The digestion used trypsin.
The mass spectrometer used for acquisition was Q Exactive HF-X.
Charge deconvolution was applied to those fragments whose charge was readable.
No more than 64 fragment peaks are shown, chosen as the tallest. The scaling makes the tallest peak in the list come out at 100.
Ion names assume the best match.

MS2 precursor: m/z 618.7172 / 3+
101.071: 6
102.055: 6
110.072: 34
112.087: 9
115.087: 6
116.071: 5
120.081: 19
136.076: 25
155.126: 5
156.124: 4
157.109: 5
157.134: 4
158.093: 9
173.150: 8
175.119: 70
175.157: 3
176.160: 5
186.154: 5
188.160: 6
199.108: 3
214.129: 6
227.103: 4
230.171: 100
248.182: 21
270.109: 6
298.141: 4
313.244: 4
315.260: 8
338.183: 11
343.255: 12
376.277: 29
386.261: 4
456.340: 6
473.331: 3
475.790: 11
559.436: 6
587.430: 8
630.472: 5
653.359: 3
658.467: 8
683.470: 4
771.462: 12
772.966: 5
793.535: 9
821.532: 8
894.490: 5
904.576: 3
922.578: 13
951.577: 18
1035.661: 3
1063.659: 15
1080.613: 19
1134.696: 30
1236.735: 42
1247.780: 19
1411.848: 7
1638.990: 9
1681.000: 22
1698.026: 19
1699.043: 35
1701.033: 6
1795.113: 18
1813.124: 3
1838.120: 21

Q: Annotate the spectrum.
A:
mz,ion
102.055,immonium E
112.087,immonium R-NH3
136.076,immonium Y
157.109,y1-H2O
158.093,y1-NH3
175.119,y1
230.171,cleaved tag
475.790,b4^2
559.436,a1
587.430,b1
630.472,a2
658.467,b2
793.535,a3
821.532,b3
904.576,y7
1035.661,a5
1063.659,b5
1134.696,b6
1247.780,b7

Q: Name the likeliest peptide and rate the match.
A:
1. (+229.16)-K(+229.16)AYELALYLRR | very high

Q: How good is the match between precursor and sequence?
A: The m/z calculates to 618.7170, so the error is +0.3 ppm.

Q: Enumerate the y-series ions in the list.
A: y1 and y7.

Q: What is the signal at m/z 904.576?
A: The identity of the m/z 904.576 peak is y7: the last 7 residues (LALYLRR), charge 1+.